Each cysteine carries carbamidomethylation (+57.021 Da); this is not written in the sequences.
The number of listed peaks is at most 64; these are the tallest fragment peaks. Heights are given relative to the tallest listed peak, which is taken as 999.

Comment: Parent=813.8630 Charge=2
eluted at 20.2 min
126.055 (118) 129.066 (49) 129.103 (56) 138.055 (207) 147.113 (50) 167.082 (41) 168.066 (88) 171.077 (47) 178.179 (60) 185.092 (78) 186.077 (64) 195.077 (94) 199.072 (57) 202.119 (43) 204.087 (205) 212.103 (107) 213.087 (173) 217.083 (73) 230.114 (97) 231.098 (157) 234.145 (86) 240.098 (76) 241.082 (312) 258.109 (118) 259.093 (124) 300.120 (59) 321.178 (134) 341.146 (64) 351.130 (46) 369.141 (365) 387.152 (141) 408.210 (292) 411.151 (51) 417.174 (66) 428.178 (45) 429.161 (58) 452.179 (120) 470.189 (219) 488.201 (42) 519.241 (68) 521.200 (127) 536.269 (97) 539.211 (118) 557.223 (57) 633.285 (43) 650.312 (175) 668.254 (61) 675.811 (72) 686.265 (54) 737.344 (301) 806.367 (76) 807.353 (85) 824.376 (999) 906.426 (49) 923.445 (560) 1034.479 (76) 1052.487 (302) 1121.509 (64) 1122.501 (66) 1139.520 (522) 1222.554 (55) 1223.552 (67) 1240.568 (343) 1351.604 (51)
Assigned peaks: 147.113: y1 +K; 234.145: y2 +S; 321.178: y3 +S; 408.210: y4 +S; 536.269: y5 +Q; 650.312: y6 +N; 737.344: y7 +S; 824.376: y8 +S; 923.445: y9 +V; 1052.487: y10 +E; 1139.520: y11 +S; 1240.568: y12 +T; 259.093: b2 +EE; 387.152: b3 +Q; 488.201: b4 +T; 129.103: y1-H2O; 519.241: y5-NH3; 633.285: y6-NH3; 806.367: y8-H2O; 807.353: y8-NH3; 906.426: y9-NH3; 1034.479: y10-H2O; 1121.509: y11-H2O; 1122.501: y11-NH3; 1222.554: y12-H2O; 1223.552: y12-NH3; 1351.604: y13-NH3; 675.811: y13-H2O++; 241.082: b2-H2O; 369.141: b3-H2O; 470.189: b4-H2O; 557.223: b5-H2O; 686.265: b6-H2O; 231.098: a2; 199.072: internal SE-H2O; 202.119: internal QT-CO; 212.103: internal QT-H2O; 217.083: internal SE; 230.114: internal QT; 240.098: internal EQ-H2O; 258.109: internal EQ; 417.174: internal SSNQ
Interpretation: EEQTSEVSSNQSSSK (firm)
Mods: none | Calculated monoisotopic mass: 1625.7017 Da | Precursor error: +6.0 ppm | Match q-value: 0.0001

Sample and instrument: Sample conditions: organism: Mus musculus; material: brain; treatment: untreated; extract: MAX glycopeptide enrichment. The sample was digested using trypsin. Fragmentation by HCD; spectra measured on Orbitrap Fusion Lumos.